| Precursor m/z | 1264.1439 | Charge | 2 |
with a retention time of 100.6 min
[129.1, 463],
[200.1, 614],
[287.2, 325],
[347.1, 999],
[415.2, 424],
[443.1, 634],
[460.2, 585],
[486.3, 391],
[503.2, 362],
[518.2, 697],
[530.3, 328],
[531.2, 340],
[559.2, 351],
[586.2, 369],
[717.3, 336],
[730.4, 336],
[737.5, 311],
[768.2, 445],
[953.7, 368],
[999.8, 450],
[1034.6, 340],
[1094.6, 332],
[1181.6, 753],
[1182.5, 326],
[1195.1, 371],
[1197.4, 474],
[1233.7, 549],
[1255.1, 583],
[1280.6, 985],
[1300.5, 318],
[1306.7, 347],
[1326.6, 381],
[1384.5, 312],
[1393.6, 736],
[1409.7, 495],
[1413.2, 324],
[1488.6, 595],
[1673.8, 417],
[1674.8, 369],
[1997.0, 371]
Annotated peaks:
* 347.1 = b3
* 1280.6 = y11
* 1181.6 = y10
* 1393.6 = y12
* 443.1 = b4-NH3
* 200.1 = b2
* 460.2 = b4
* 1255.1 = precursor-H2O++
* 1997.0 = y17
* 1034.6 = y18++
* 531.2 = b5
* 1094.6 = y9
* 530.3 = y4
* 1182.5 = y10 isotope
Leading candidate: QAFIAPEDYVIVSADYSQIELR
Confidence: 90%
Other contenders: none close
Elemental formula: C115H175N27O37; Calculated mass: 2526.2642 Da; Cleavages seen: 9 of 21; Residues the ladder does not order: Q1-A2, P6-V10, A14-Q18, I19-R22

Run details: Cleavage enzyme: trypsin. Instrument used: Orbitrap Fusion. Fragmentation used: HCD. Fragment tolerance: 0.5 m/z.